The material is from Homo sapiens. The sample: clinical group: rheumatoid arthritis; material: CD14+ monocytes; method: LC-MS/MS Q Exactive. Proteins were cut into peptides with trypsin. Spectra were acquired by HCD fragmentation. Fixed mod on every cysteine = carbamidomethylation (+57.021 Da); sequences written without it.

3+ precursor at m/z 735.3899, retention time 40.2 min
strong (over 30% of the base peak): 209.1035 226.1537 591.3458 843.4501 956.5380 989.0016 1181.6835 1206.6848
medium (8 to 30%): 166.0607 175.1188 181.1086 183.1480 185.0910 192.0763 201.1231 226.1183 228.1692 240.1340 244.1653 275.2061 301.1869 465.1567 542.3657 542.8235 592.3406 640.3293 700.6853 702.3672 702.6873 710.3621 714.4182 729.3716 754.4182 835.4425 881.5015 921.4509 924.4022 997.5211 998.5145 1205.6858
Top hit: VKGEYDMTVPKLEGDLKGPK, high, 99%
PTMs: none
Calculated monoisotopic mass: 2203.1559 Da
Precursor error: -3.6 ppm
Matched intensity: 51%
Assigned peaks: int(TV) 201.1231, y2-H2O 226.1537, b2 228.1692, y2 244.1653, y3 301.1869, int(GEYD) 465.1567, y5 542.3657, y10(2+) 542.8235, y11(2+) 591.3458, int(PKLEGD) 640.3293, y19(3+) 702.3672, y7 714.4182, y8 843.4501, b8 924.4022, y9 956.5380, y18(2+) 989.0016, y11 1181.6835